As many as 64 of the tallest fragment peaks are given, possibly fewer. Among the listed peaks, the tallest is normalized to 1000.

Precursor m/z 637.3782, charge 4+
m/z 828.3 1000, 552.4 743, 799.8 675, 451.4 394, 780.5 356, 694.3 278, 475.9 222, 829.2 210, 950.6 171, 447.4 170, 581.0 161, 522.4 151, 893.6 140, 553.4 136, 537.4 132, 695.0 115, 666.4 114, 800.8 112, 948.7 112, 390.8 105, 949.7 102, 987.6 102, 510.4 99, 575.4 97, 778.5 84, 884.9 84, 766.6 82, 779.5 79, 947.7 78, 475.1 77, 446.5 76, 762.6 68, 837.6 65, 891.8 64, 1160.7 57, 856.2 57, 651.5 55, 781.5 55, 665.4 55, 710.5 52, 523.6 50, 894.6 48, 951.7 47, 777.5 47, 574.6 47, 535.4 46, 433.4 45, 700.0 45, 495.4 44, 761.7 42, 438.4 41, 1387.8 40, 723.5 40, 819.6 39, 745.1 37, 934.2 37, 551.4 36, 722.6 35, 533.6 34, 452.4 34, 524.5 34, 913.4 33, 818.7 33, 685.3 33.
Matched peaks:
451.4 y1 +K[iTRAQ8plex]
552.4 y2 +T
778.5 y4 +EP
891.8 y5 +L
446.5 y5²⁺
948.7 y6 +G
1160.7 y8 +LV
581.0 y8²⁺
665.4 b7²⁺
694.3 b8²⁺ +G
799.8 b10²⁺ +LV
828.3 b11²⁺ +G
884.9 b12²⁺ +L
433.4 y1-H2O
535.4 y2-NH3
452.4 y1+i
553.4 y2+i
Match: [iTRAQ8plex]-GDTGVK[iTRAQ8plex]YGLVGLEPTK[iTRAQ8plex]
Match confidence: 99%
Modifications: an iTRAQ 8-plex tag on the N-terminus, an iTRAQ 8-plex tag on K6 and an iTRAQ 8-plex tag on K16
Calculated monoisotopic mass: 2545.4884 Da
Precursor error: -1.8 ppm
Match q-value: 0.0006
Protein match: SPRY domain-containing protein 4 (Spryd4, Q4FZT8)
Position in protein: 48-63

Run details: Biological source: Rattus rattus. Sample conditions: material: INS-1E insulinoma cells; strain: INS-1E. Cleavage enzyme: trypsin. Instrument and fragmentation method: LTQ Orbitrap Velos, CID. Fragment tolerance: 0.5 m/z.